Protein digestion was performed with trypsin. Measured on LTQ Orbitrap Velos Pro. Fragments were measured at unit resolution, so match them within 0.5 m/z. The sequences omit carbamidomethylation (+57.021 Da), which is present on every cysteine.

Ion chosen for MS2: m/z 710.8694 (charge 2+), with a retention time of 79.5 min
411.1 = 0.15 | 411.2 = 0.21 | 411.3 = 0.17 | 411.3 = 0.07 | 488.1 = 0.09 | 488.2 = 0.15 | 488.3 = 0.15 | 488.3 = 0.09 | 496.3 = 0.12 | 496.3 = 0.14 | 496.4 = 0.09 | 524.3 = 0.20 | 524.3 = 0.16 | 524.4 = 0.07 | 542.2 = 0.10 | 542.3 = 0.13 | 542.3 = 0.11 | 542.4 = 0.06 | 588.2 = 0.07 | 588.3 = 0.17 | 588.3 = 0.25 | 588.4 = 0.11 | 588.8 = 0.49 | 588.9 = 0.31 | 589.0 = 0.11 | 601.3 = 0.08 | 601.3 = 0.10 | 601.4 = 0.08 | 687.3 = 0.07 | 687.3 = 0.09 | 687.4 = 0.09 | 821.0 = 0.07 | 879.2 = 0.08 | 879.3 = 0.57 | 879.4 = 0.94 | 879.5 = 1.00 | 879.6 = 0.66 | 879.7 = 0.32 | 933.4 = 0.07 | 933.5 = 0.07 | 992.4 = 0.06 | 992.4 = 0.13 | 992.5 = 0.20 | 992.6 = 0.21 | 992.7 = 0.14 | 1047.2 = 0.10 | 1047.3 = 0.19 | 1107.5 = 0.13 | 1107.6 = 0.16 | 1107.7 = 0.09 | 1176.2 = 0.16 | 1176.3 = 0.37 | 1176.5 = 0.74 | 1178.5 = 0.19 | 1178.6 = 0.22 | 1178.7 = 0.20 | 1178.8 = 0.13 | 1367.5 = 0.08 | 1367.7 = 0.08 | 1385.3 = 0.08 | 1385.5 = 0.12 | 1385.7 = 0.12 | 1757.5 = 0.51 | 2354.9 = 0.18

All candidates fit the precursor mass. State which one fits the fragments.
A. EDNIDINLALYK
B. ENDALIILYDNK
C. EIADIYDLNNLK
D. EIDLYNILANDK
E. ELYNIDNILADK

Which one? C, EIADIYDLNNLK. b and y ions matched to peaks: 2 for A, 2 for B, 10 for C, 1 for D and 1 for E.

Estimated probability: 0.99
Fragment annotation: [(879.5, "y(7)"), (1178.6, "y(10)"), (411.2, "b(4)-H2O"), (992.6, "y(8)"), (524.3, "b(5)-H2O"), (1047.3, "b(9)"), (1107.6, "y(9)"), (488.2, "y(4)"), (542.3, "b(5)"), (601.3, "y(5)"), (687.3, "b(6)-H2O"), (933.4, "b(8)")]